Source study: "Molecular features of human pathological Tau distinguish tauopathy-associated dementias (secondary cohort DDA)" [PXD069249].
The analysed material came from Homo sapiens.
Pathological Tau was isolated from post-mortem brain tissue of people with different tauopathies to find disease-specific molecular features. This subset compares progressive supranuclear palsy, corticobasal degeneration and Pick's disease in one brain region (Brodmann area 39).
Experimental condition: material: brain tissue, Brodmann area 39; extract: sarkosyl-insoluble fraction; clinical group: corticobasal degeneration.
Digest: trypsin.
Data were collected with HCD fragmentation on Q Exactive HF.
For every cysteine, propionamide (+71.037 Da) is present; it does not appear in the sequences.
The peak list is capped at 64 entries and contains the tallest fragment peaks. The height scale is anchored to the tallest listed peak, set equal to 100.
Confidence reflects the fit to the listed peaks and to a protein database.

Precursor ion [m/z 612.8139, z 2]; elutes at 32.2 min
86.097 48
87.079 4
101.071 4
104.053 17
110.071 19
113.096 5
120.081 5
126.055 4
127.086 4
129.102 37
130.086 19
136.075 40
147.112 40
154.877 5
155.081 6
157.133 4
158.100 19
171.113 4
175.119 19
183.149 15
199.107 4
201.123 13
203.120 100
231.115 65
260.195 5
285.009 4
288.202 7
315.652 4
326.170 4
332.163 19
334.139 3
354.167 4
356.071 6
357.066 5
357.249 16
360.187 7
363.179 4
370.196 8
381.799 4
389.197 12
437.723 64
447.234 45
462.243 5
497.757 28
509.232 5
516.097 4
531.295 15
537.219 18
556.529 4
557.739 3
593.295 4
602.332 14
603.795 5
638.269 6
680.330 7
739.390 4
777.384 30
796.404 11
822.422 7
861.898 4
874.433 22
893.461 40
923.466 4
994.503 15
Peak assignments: 86.097 [immonium L/I]; 104.053 [immonium M]; 110.071 [immonium H]; 127.086 [internal PG-CO]; 129.102 [y1-H2O]; 130.086 [y1-NH3]; 147.112 [y1]; 155.081 [internal PG]; 171.113 [internal TP-CO]; 199.107 [internal TP]; 201.123 [internal VT]; 203.120 [a2]; 231.115 [b2]; 260.195 [y2]; 332.163 [b3]; 357.249 [y3]; 363.179 [internal PGHA]; 370.196 [y6²⁺]; 447.234 [y8²⁺]; 497.757 [y9²⁺]; 531.295 [y4]; 537.219 [internal PGHAC]; 602.332 [y5]; 739.390 [y6]; 796.404 [y7]; 893.461 [y8]; 994.503 [y9]
Best match: MVTPGHACPIK
ID confidence: near certain, 99%
Next best: none
Modifications: only the fixed ones
Calculated monoisotopic mass: 1223.6155 Da
Explained intensity: 63%
Backbone bonds with an ion: 9 of 10
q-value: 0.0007
Source protein: Fructose-bisphosphate aldolase C (ALDOC, P09972)
Residues: 233-243
Protein's organism: Homo sapiens
Termini: one end was not made by the enzyme